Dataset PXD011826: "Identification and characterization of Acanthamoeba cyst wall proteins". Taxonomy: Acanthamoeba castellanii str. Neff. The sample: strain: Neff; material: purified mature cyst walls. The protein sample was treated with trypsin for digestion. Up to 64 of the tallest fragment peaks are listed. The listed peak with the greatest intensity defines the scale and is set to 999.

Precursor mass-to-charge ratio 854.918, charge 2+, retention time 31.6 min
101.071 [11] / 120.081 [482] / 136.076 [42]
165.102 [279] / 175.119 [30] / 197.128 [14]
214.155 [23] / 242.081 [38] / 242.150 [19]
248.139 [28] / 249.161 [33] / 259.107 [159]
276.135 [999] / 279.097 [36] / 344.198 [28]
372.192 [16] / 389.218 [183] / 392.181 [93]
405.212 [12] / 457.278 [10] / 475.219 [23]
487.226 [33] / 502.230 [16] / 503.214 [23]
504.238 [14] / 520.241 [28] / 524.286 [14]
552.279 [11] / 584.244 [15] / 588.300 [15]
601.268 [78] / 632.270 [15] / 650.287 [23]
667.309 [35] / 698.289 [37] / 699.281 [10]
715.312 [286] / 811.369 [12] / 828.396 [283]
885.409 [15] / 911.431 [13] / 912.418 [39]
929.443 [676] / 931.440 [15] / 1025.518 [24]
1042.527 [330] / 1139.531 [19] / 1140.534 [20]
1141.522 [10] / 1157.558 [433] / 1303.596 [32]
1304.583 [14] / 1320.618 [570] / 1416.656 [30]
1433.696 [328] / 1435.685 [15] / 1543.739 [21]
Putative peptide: FQIYDITLNNN[Ammonia-loss]GASR [weak]; FQIYDITLNN[Ammonia-loss]NGASR [very weak]
The fragments leave the site open.
Neutral mass: 1707.821 Da
Fragment annotation for the first candidate:
101.071 [11] "imm. Q" / 120.081 [482] "imm. F" / 136.076 [42] "imm. Y"
165.102 [279] "unassigned" / 175.119 [30] "y1+" / 197.128 [14] "unassigned"
214.155 [23] "QI-CO internal" / 242.081 [38] "unassigned" / 242.150 [19] "QI internal"
248.139 [28] "a2+" / 249.161 [33] "unassigned" / 259.107 [159] "b2-NH3+"
276.135 [999] "b2+" / 279.097 [36] "YD internal" / 344.198 [28] "unassigned"
372.192 [16] "b3-NH3+" / 389.218 [183] "b3+" / 392.181 [93] "IYD internal"
405.212 [12] "QIY internal" / 457.278 [10] "unassigned" / 475.219 [23] "unassigned"
487.226 [33] "y5+" / 502.230 [16] "unassigned" / 503.214 [23] "unassigned"
504.238 [14] "unassigned" / 520.241 [28] "QIYD internal" / 524.286 [14] "a4+"
552.279 [11] "b4+" / 584.244 [15] "y6-NH3+" / 588.300 [15] "unassigned"
601.268 [78] "y6+" / 632.270 [15] "unassigned" / 650.287 [23] "b5-NH3+"
667.309 [35] "b5+" / 698.289 [37] "y7-NH3+" / 699.281 [10] "unassigned"
715.312 [286] "y7+" / 811.369 [12] "y8-NH3+" / 828.396 [283] "y8+"
885.409 [15] "unassigned" / 911.431 [13] "y9-H2O+" / 912.418 [39] "y9-NH3+"
929.443 [676] "y9+" / 931.440 [15] "unassigned" / 1025.518 [24] "unassigned"
1042.527 [330] "y10+" / 1139.531 [19] "unassigned" / 1140.534 [20] "y11-NH3+"
1141.522 [10] "unassigned" / 1157.558 [433] "y11+" / 1303.596 [32] "y12-NH3+"
1304.583 [14] "unassigned" / 1320.618 [570] "y12+" / 1416.656 [30] "unassigned"
1433.696 [328] "y13+" / 1435.685 [15] "unassigned" / 1543.739 [21] "y14-H2O+"